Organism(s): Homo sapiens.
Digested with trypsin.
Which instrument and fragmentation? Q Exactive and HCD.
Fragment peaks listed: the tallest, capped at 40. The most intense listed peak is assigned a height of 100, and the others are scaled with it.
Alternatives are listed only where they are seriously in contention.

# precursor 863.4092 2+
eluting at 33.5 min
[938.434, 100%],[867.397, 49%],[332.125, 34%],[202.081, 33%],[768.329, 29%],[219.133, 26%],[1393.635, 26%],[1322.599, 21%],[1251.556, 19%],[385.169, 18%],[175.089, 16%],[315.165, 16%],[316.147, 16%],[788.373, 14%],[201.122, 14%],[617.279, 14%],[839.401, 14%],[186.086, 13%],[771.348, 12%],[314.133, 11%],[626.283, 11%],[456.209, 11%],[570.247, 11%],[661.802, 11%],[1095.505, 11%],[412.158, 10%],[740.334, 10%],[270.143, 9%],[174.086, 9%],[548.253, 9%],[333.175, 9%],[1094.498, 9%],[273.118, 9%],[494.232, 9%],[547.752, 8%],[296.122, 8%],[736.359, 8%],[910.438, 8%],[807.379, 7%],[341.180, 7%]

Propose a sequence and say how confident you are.
1) MAEIGEHVAPSEAANSL, probability 99%

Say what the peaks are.
174.086 = internal NS-CO | 175.089 = a2 | 186.086 = internal AN | 201.122 = y2-H2O | 202.081 = internal NS | 219.133 = y2 | 273.118 = internal ANS | 296.122 = internal PSE-H2O | 314.133 = internal PSE | 315.165 = y3-H2O | 316.147 = y3-NH3 | 332.125 = b3 | 333.175 = y3 | 385.169 = internal APSE | 456.209 = internal PSEAA | 570.247 = internal PSEAAN | 617.279 = b12-H2O++ | 626.283 = b12++ | 661.802 = b13++ | 740.334 = a7 | 768.329 = b7 | 771.348 = y8-NH3 | 788.373 = y8 | 839.401 = a8 | 867.397 = b8 | 910.438 = a9 | 938.434 = b9 | 1251.556 = b12 | 1322.599 = b13 | 1393.635 = b14

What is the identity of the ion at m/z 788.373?
m/z 788.373 is labelled y8, which refers to the last 8 residues (PSEAANSL), charge 1+.

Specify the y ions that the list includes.
y2, y3 and y8.